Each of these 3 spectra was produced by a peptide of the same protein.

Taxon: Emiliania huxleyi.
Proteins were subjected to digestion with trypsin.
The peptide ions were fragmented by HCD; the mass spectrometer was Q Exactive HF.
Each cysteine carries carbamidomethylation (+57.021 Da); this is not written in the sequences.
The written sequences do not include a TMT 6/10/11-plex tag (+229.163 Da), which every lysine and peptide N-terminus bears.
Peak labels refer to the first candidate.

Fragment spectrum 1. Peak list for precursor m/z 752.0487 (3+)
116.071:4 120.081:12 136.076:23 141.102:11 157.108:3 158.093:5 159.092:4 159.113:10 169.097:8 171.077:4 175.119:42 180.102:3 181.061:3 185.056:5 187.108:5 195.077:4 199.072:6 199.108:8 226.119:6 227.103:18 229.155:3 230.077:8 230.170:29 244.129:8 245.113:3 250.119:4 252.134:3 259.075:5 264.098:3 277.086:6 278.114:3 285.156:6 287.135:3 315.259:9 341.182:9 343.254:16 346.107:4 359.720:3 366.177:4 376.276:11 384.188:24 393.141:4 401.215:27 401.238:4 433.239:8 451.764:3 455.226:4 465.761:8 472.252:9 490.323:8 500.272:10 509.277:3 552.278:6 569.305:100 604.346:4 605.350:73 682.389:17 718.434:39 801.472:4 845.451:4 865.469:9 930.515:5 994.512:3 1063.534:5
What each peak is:
mz,ion
175.119,y_1 +R
401.215,y_3 +PE
472.252,y_4 +A
569.305,y_5 +P
285.156,y_5²⁺
682.389,y_6 +I
845.451,y_7 +Y
343.254,b_1 +I
490.323,b_2 +F
605.350,b_3 +D
718.434,b_4 +L
865.469,b_5 +M[Oxidation]
994.512,b_6 +E
157.108,y_1-H2O
158.093,y_1-NH3
287.135,y_2-NH3
384.188,y_3-NH3
455.226,y_4-NH3
552.278,y_5-NH3
801.472,b_5-CH4SO
930.515,b_6-CH4SO
1063.534,b_7-H2O
315.259,a_1
141.102,internal PA-CO
159.113,internal SV-CO
169.097,internal PA
187.108,internal SV
199.108,internal PE-CO
227.103,internal PE
230.077,internal DN
250.119,internal NY-CO
259.075,internal M[Oxidation]E-H2O
277.086,internal M[Oxidation]E
278.114,internal NY
393.141,internal DNY
120.081,immonium F
136.076,immonium Y
230.170,intact tag
Top candidate: IFDLM[Oxidation]ESVDNYIPAPER
Assignment confidence: 0.99
Competing matches: n/a

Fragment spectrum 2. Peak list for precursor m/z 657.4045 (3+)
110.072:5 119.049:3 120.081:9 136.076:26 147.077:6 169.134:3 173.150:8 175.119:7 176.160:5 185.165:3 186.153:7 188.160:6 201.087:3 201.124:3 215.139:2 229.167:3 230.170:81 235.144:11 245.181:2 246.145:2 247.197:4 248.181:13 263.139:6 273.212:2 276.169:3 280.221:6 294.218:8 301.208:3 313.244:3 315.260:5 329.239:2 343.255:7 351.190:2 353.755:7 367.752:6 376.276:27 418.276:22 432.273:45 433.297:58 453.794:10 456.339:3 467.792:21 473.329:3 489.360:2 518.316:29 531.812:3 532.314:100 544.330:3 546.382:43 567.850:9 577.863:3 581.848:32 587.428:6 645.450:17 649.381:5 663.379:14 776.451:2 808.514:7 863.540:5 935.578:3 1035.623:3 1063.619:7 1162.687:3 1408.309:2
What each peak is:
mz,ion
376.276,y_1 +K
433.297,y_2 +G
546.382,y_3 +L
645.450,y_4 +V
808.514,y_5 +Y
587.428,b_1 +K
294.218,b_1²⁺
367.752,b_2²⁺ +F
863.540,b_3 +E
432.273,b_3²⁺
467.792,b_4²⁺ +A
1063.619,b_5 +E
532.314,b_5²⁺
1162.687,b_6 +V
581.848,b_6²⁺
663.379,b_7²⁺ +Y
1035.623,a_5
201.087,internal EA
235.144,internal VY-CO
263.139,internal VY
120.081,immonium F
136.076,immonium Y
230.170,intact tag
Top candidate: KFEAEVYVLGK
Assignment confidence: 0.99
Competing matches: n/a

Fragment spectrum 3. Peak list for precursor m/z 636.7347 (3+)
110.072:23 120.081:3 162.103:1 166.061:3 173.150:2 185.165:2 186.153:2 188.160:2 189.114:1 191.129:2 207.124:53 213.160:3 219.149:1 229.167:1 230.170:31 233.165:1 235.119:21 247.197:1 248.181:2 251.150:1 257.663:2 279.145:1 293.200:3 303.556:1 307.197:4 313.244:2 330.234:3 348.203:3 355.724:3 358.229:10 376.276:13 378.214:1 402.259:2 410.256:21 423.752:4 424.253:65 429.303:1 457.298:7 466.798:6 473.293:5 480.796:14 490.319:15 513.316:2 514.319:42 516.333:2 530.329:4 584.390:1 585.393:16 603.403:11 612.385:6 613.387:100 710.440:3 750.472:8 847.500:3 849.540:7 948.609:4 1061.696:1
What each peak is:
mz,ion
376.276,y_1 +K
490.319,y_2 +N
603.403,y_3 +L
750.472,y_4 +F
849.540,y_5 +V
948.609,y_6 +V
1061.696,y_7 +L
358.229,b_1 +Q
457.298,b_2 +V
514.319,b_3 +G
613.387,b_4 +V
710.440,b_5 +P
847.500,b_6 +H
424.253,b_6²⁺
480.796,b_7²⁺ +L
530.329,b_8²⁺ +V
473.293,y_2-NH3
585.393,y_3-H2O
330.234,a_1
429.303,a_2
185.165,internal LV-CO
207.124,internal PH-CO
213.160,internal LV
235.119,internal PH
251.150,internal HL
348.203,internal PHL
110.072,immonium H
120.081,immonium F
230.170,intact tag
Top candidate: QVGVPHLVVFLNK
Assignment confidence: 0.99
Competing matches: n/a

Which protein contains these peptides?
Elongation factor Tu, chloroplastic (tufA, Q4G342).

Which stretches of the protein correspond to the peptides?
QVGVPHLVVFLNK (124-136), IFDLMESVDNYIPAPER (197-213), KFEAEVYVLGK (312-322).

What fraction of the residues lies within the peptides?
Covered residues: 41/407 (10%).